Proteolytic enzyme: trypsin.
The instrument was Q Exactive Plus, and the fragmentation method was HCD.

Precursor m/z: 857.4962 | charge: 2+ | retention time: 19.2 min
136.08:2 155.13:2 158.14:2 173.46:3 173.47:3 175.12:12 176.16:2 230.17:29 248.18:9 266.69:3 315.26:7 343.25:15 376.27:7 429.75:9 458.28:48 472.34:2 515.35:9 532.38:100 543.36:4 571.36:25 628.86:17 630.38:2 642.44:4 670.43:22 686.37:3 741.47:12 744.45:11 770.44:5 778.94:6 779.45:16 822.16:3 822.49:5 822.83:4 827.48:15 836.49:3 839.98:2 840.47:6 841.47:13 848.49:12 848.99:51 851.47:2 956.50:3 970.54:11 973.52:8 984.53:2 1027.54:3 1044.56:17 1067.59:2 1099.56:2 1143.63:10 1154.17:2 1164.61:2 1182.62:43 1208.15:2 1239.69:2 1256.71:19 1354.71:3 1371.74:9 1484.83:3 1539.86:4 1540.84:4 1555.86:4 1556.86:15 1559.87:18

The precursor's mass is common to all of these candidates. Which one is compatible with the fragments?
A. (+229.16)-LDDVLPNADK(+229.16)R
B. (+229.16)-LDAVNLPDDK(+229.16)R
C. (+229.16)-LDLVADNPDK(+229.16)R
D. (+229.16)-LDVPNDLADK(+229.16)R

C, sequence (+229.16)-LDLVADNPDK(+229.16)R. For the b and y ions, the match counts are 12 for A, 12 for B, 21 for C and 12 for D.

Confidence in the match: confident, 99%
Peak identities:
mz,ion
175.12,y1
230.17,tag ion
315.26,a1
343.25,b1
429.75,y5^2
458.28,b2
515.35,y2-NH3
532.38,y2
543.36,a3
571.36,b3
628.86,y9^2
630.38,y3-NH3
642.44,a4
670.43,b4
686.37,y10^2
741.47,b5
744.45,y4
770.44,b10^2
841.47,y5-NH3
848.49,parent-H2O^2
848.99,parent-NH3^2
956.50,y6-NH3
970.54,b7
973.52,y6
1027.54,y7-NH3
1044.56,y7
1067.59,b8
1143.63,y8
1164.61,b9-H2O
1182.62,b9
1239.69,y9-NH3
1256.71,y9
1354.71,y10-NH3
1371.74,y10
1539.86,b10